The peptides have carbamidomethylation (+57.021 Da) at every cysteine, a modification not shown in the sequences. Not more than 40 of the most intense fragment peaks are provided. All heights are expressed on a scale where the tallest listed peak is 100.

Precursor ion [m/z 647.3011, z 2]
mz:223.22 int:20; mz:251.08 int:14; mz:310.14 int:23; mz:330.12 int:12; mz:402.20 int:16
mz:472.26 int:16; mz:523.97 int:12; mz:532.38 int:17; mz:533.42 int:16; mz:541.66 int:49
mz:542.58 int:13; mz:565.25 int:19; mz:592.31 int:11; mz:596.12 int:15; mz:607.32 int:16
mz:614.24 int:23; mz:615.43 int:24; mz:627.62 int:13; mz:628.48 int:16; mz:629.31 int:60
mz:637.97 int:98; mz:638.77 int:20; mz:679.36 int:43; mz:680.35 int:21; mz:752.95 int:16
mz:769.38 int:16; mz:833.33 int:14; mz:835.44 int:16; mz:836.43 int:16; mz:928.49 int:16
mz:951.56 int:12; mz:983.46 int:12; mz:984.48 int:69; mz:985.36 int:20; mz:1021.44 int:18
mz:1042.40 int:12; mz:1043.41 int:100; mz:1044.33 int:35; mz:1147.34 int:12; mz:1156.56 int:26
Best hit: HIN[Deamidated]ETSSVDYK [0.98]
Modified residues: deamidation on N3
Matched intensity: 42%
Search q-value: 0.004
Residues whose order the peaks leave open: E4-D9, Y10-K11
Labelled peaks: 310.14 = y2, 928.49 = y8, 1043.41 = y9, 1156.56 = y10, 251.08 = b2, 984.48 = b9, 223.22 = a2, 637.97 = prec-H2O^2, 985.36 = b9 13C, 1044.33 = y9 13C

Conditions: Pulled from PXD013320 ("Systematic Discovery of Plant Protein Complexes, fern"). The material is from Ceratopteris richardii. Experimental condition: run type: fraction series; material: frond extract; extract: native extract, size exclusion chromatography. Digestion of the proteins employed trypsin. The instrument in this experiment was Orbitrap Fusion. Fragment tolerance: 0.5 m/z.